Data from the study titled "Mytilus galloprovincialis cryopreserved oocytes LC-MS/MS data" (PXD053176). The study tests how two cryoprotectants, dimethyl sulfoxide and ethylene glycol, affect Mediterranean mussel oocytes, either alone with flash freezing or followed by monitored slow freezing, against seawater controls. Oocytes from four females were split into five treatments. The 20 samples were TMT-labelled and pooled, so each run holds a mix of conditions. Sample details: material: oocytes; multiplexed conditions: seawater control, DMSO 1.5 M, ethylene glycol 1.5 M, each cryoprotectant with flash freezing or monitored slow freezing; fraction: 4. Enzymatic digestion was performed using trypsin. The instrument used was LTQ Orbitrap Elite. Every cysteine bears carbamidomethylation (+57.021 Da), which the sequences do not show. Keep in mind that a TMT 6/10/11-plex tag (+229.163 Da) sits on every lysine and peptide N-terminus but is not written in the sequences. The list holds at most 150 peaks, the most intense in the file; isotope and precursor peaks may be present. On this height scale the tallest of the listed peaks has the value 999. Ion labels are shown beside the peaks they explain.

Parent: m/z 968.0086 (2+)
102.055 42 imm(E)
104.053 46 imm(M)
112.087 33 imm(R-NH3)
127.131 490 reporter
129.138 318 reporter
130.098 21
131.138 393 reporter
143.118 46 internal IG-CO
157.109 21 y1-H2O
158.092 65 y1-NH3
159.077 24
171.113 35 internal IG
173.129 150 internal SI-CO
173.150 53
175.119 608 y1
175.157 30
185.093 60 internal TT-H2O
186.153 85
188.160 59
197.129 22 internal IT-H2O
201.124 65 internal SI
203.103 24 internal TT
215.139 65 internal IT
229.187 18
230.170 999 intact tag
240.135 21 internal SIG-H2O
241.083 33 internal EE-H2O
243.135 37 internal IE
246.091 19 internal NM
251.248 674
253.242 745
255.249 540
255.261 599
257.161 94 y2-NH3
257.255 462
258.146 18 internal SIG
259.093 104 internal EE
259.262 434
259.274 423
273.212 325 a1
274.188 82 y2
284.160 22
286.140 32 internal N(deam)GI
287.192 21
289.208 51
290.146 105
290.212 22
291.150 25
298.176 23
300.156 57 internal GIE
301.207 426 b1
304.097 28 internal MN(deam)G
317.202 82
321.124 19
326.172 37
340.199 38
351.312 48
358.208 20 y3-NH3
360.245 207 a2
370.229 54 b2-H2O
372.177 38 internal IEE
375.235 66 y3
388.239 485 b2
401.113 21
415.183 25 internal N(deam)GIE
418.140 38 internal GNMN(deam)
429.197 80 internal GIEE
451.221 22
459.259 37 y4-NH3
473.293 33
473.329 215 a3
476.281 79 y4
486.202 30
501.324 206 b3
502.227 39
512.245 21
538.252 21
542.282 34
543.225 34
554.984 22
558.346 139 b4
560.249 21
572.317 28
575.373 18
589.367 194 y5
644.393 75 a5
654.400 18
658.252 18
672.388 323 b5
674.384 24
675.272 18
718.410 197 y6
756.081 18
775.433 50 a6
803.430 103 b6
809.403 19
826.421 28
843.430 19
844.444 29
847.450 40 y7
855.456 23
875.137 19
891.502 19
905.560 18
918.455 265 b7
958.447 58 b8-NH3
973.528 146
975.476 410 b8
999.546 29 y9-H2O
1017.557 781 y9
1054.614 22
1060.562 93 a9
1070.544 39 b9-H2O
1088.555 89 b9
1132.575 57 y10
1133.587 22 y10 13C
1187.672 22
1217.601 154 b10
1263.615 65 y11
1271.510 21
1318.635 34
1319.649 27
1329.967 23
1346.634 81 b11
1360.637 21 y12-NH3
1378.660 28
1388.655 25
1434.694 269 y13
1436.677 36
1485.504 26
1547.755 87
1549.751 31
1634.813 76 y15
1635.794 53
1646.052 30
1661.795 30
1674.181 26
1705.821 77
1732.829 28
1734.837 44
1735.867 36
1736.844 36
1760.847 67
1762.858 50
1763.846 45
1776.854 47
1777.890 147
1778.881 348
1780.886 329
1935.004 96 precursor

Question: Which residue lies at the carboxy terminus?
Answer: Arginine, symbol R.

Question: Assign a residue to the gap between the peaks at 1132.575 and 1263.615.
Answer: Measured gap 131.040 versus residue mass 131.040: a match to methionine (M).

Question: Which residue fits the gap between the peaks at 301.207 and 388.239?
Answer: The distance between the peaks is 87.032, which fits the residue mass of serine (S), 87.032.

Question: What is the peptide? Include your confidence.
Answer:
#1 ASIGNMN(deam)GIEEITTVR, probability 0.99

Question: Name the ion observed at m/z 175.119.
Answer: m/z 175.119 is identified as y1, representing the last residue (R), charge 1+.